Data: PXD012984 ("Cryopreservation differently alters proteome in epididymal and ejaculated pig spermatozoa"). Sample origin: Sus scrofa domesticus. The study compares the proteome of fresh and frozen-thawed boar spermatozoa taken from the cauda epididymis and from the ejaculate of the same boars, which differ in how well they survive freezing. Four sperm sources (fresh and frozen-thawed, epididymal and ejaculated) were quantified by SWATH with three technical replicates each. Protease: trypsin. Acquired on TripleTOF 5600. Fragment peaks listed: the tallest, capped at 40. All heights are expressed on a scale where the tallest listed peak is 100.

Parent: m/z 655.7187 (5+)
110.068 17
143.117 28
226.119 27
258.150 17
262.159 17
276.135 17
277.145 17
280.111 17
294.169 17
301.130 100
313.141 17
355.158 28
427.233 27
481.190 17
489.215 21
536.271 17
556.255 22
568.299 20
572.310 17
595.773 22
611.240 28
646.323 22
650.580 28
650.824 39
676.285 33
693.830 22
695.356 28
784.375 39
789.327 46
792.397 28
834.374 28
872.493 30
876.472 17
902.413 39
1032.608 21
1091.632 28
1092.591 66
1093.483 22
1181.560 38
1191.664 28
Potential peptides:
#1 DHRDFLPYSSAPEQTWTGFYTSQSGLKR (60%)
#2 none of these (40%)
Peak assignments: {"imm(H)": 110.068, "b12++": 693.830, "b6": 784.375, "y8": 876.472}